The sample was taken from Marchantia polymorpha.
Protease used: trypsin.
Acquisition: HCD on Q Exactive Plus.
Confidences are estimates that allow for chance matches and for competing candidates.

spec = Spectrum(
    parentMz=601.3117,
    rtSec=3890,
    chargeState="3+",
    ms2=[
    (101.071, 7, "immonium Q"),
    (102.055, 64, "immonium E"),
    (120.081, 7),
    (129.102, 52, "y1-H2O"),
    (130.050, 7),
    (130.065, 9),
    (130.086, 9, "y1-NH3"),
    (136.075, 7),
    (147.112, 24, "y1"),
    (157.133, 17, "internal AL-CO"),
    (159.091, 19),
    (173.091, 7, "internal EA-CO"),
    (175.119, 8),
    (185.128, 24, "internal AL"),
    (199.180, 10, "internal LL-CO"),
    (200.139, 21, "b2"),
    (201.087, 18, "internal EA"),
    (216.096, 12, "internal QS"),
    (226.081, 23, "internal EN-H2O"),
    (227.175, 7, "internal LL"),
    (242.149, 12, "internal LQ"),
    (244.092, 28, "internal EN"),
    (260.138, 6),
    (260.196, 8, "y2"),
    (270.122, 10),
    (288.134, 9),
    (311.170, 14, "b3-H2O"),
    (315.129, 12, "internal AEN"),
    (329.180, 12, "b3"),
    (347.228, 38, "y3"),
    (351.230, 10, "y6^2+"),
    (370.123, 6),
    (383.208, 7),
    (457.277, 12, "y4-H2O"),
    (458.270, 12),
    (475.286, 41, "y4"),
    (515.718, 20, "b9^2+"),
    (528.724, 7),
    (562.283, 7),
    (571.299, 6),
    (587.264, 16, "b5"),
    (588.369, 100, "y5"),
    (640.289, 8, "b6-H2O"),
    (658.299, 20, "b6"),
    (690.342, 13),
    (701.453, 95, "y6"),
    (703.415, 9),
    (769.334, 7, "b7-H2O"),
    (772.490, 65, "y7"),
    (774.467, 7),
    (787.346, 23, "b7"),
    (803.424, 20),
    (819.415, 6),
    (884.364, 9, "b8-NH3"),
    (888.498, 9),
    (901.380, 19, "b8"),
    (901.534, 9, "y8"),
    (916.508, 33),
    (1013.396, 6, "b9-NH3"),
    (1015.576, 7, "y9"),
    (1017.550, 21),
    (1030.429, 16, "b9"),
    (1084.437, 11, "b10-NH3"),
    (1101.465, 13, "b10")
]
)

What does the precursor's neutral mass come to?
Multiplying (m/z − 1.00728) by 3 gives a neutral mass of 1800.913 Da.

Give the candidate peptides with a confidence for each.
* AKEEEAENEALLQSLK | secure

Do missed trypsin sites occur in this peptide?
Uncut after K2; total 1.

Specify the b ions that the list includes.
b2, b3, b5, b6, b7, b8, b9 and b10.

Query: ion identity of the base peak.
For m/z 588.369, the assignment is y5: the last 5 residues (LQSLK), charge 1+.